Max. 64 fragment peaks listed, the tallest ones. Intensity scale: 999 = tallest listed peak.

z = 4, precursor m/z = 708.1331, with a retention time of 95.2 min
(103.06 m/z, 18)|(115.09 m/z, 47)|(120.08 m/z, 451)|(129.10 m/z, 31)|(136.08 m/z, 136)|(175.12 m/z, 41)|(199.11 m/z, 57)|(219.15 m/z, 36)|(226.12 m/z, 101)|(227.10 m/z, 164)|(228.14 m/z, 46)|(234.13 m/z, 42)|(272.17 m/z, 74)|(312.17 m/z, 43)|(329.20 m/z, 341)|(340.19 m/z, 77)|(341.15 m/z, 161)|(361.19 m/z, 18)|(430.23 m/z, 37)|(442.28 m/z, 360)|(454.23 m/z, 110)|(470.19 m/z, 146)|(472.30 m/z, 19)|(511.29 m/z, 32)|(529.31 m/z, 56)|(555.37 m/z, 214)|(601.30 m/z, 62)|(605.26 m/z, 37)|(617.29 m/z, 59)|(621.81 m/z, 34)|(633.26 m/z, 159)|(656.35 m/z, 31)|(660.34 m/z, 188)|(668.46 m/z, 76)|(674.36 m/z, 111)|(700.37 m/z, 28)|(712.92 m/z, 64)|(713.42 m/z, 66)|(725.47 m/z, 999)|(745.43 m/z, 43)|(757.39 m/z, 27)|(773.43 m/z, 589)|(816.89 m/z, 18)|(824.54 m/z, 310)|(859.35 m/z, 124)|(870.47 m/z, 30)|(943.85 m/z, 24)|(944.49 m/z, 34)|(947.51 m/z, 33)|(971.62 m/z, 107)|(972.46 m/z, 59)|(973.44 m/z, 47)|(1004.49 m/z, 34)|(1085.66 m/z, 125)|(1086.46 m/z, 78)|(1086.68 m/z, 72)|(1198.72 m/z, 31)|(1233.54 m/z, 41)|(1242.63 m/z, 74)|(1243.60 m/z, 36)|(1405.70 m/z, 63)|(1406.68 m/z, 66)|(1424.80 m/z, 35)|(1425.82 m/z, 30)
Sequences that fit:
- VSDKVMIPQDEYPEINFVGLLIGPR, 99%
Chemical formula: C129H205N31O38S
Calculated mass: 2828.4783 Da
Mass error: +8.8 ppm
Share of listed intensity explained: 77%
Backbone bonds with an ion: 15 of 24
Protein: Splicing factor 1 (SF1, Q15637)
Residues: 136-160
Taxon: Homo sapiens
Residues the ladder does not order: V1-K4, P8-E11, P13-I15, N16-F17
Identified fragments:
(103.06 m/z, 18) [?]|(115.09 m/z, 47) [?]|(120.08 m/z, 451) [Imm-F]|(129.10 m/z, 31) [?]|(136.08 m/z, 136) [Imm-Y]|(175.12 m/z, 41) [y1]|(199.11 m/z, 57) [int(PE-CO)]|(219.15 m/z, 36) [?]|(226.12 m/z, 101) [int(PQ)]|(227.10 m/z, 164) [int(PE)]|(228.14 m/z, 46) [int(IN)]|(234.13 m/z, 42) [?]|(272.17 m/z, 74) [y2]|(312.17 m/z, 43) [y3-NH3]|(329.20 m/z, 341) [y3]|(340.19 m/z, 77) [int(PEI)]|(341.15 m/z, 161) [int(PQD)]|(361.19 m/z, 18) [int(NFV)]|(430.23 m/z, 37) [b4]|(442.28 m/z, 360) [y4]|(454.23 m/z, 110) [int(IPQD)]|(470.19 m/z, 146) [int(PQDE)]|(472.30 m/z, 19) [int(KVMI)]|(511.29 m/z, 32) [b5-H2O]|(529.31 m/z, 56) [b5]|(555.37 m/z, 214) [y5]|(601.30 m/z, 62) [int(PEINF)]|(605.26 m/z, 37) [?]|(617.29 m/z, 59) [?]|(621.81 m/z, 34) [b11++]|(633.26 m/z, 159) [int(PQDEY)]|(656.35 m/z, 31) [?]|(660.34 m/z, 188) [b6]|(668.46 m/z, 76) [y6]|(674.36 m/z, 111) [?]|(700.37 m/z, 28) [int(PEINFV)]|(712.92 m/z, 64) [y13++]|(713.42 m/z, 66) [?]|(725.47 m/z, 999) [y7]|(745.43 m/z, 43) [?]|(757.39 m/z, 27) [?]|(773.43 m/z, 589) [b7]|(816.89 m/z, 18) [?]|(824.54 m/z, 310) [y8]|(859.35 m/z, 124) [?]|(870.47 m/z, 30) [?]|(943.85 m/z, 24) [prec+++]|(944.49 m/z, 34) [?]|(947.51 m/z, 33) [?]|(971.62 m/z, 107) [?]|(972.46 m/z, 59) [?]|(973.44 m/z, 47) [?]|(1004.49 m/z, 34) [?]|(1085.66 m/z, 125) [y10]|(1086.46 m/z, 78) [?]|(1086.68 m/z, 72) [?]|(1198.72 m/z, 31) [?]|(1233.54 m/z, 41) [?]|(1242.63 m/z, 74) [?]|(1243.60 m/z, 36) [?]|(1405.70 m/z, 63) [?]|(1406.68 m/z, 66) [?]|(1424.80 m/z, 35) [?]|(1425.82 m/z, 30) [?]

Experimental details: Sample origin: Homo sapiens. The sample: extract: whole proteome; method: triplex SILAC (light/medium/heavy), basic reversed-phase fractionation, Q Exactive; silac mix: light lenalidomide 1 uM, medium lenalidomide 10 uM, heavy DMSO; fraction: 03. Proteins were proteolysed with trypsin. Fragmentation used: HCD.